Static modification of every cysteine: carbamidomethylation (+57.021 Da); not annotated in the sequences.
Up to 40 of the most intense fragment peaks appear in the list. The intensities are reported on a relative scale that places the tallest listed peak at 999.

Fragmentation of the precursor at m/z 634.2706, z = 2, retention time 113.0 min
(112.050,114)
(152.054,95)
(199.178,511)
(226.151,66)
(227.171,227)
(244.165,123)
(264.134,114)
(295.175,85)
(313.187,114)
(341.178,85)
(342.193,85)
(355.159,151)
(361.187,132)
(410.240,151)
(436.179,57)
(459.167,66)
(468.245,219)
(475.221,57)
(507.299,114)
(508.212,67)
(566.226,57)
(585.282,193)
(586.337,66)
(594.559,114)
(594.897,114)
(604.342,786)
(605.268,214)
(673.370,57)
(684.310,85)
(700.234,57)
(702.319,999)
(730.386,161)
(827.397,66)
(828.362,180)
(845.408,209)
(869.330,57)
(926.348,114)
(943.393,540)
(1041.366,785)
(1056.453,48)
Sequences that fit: {"IIDGS(ph)PPPS(ph)PK": "99%"}
Modifications: phosphorylation on S5 and phosphorylation on S9
Formula: C50H84N12O22P2
Error: -2.5 ppm
Backbone bonds with an ion: 7 of 10
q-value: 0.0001
Precursor neutral mass: 1266.527 Da
Order taken from the database: P8-S9, P10-K11
Ions assigned: 702.32 y6, 604.34 y6-H3PO4, 1041.37 y9, 943.39 y9-H3PO4, 199.18 a2, 468.25 b5-H3PO4, 605.27 y5, 585.28 parent-H3PO4++, 828.36 y8-H3PO4, 410.24 y4-H3PO4, 244.17 y2, 507.30 y5-H3PO4, 313.19 y3-H3PO4, 926.35 y8, 684.31 y6-H2O, 508.21 y4, 459.17 int. S(ph)PPP, 566.23 b5, 869.33 y7

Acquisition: The biological material was derived from Arabidopsis thaliana. The proteins underwent trypsin digestion. The instrument used was TripleTOF 5600.